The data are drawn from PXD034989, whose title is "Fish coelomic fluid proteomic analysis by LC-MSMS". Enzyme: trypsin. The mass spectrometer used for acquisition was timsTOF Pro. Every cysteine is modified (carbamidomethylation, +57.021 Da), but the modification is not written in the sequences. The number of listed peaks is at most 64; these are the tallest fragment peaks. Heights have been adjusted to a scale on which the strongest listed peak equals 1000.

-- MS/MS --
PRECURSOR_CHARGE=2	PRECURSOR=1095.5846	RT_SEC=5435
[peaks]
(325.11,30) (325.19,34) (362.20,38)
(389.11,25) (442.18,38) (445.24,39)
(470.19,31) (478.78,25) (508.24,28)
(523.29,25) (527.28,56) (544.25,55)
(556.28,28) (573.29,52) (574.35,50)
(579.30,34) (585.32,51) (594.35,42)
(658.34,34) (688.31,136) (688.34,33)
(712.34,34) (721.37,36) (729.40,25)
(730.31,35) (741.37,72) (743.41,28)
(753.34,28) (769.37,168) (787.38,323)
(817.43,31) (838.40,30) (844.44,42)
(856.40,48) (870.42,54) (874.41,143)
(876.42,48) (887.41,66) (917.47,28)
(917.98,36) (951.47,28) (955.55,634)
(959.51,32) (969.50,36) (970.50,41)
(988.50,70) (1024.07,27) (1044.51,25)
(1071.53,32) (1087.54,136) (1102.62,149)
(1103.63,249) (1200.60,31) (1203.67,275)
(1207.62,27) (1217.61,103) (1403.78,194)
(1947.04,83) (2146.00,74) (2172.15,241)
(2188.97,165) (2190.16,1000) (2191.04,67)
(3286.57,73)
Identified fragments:
- 362.20: y4
- 574.35: y6
- 955.55: y10
- 1102.62: y11
- 1203.67: y12
- 1403.78: y14
- 917.47: y18^2
- 1947.04: y19
- 573.29: b6
- 688.31: b7
- 787.38: b8
- 874.41: b9
- 743.41: y15-17^2
- 769.37: b8-18
- 856.40: b9-18
- 969.50: b10-18
- 1217.61: b12-18
- 2190.16: prec
- 917.98: y18^2 M+1
- 970.50: b10-18 M+1
Putative peptide: GSVLSEDVSLTFPANVVLGSAK [very strong, 99%]
Formula: C97H160N24O33 | Monoisotopic mass: 2189.1580 Da | Precursor mass error: -1.5 ppm | Bonds covered: 11 of 21 | Residues the ladder does not order: G1-V3, S5-E6, P13-V16, V17-L18, G19-K22